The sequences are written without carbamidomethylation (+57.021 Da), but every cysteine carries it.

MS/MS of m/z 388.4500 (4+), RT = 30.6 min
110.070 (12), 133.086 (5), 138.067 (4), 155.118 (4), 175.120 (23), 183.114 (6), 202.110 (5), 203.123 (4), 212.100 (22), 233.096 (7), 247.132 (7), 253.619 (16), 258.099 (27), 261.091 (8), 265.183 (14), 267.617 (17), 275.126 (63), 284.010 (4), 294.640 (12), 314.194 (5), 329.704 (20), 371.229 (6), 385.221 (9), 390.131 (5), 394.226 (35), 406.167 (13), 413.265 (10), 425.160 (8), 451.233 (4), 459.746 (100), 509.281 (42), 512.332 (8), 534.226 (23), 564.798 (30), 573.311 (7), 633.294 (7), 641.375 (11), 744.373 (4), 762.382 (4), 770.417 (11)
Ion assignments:
175.120  y1
265.183  y4²⁺
329.704  y5²⁺
394.226  y6²⁺
459.746  y7²⁺
509.281  y8²⁺
573.311  y9²⁺
275.126  b2
138.067  b2²⁺
406.167  b3
534.226  b4
267.617  b4²⁺
633.294  b5
314.194  y2-NH3
413.265  y3-NH3
512.332  y4-NH3
641.375  y5-NH3
770.417  y6-NH3
385.221  y6-H2O²⁺
451.233  y7-NH3²⁺
564.798  y9-NH3²⁺
247.132  a2
233.096  internal-ME-CO
261.091  internal-ME
110.070  Imm-H
Best candidate: HHMQVMEEVVRR - confident
Monoisotopic mass: 1549.7606 Da; Error: +6.6 ppm; Cleavages seen: 8 of 11; From protein: Beta-glucuronidase (GUSB, P08236); Observed mass: 1549.771 Da; Residues whose order the peaks leave open: V9-R11

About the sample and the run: The sample was taken from Homo sapiens. MS/MS fragmentation: HCD.